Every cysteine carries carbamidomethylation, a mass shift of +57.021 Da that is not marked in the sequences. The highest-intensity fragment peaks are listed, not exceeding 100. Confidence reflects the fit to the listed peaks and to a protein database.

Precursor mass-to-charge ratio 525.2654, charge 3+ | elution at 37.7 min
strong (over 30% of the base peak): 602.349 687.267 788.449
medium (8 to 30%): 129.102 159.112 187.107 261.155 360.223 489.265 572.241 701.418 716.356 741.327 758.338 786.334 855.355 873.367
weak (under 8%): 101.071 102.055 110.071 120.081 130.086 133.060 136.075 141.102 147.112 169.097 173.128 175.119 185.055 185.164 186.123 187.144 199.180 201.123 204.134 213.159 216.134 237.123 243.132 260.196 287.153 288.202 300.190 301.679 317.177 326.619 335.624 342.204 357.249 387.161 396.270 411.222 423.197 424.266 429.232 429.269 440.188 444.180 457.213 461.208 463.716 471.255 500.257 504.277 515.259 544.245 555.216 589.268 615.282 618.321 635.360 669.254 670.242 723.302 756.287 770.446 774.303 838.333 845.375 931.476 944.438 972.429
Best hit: DDRGQDVSVLEVGGK - 0.99
PTMs: none
Intensity explained: 79%
Bonds covered: 12 of 14
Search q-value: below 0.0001
Interpreted peaks: immonium Q (101.07) | immonium E (102.06) | y1-H2O (129.10) | y1-NH3 (130.09) | y1 (147.11) | internal-VL-CO (185.16) | y2-H2O (186.12) | y2-NH3 (187.11) | y2 (204.13) | internal-VL (213.16) | internal-LE (243.13) | y3 (261.16) | internal-SVL (300.19) | y6++ (301.68) | b6-NH3++ (335.62) | y7-H2O++ (342.20) | y4 (360.22) | b3 (387.16) | internal-SVLE (429.23) | b4 (444.18) | internal-DRGQ (457.21) | y5-H2O (471.26) | y5 (489.27) | a5 (544.25) | b5-NH3 (555.22) | b5 (572.24) | y6 (602.35) | b6-H2O (669.25) | b6-NH3 (670.24) | b6 (687.27) | y7 (701.42) | a7 (758.34) | y8-H2O (770.45) | b7 (786.33) | y8 (788.45) | a8 (845.38) | b8-H2O (855.36) | b8 (873.37) | a9 (944.44) | b9 (972.43)

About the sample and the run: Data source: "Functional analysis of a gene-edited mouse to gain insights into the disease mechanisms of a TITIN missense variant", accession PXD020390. The specimen is from Mus musculus. The sample: material: heart. Protease: trypsin. For these measurements the instrument was Q Exactive.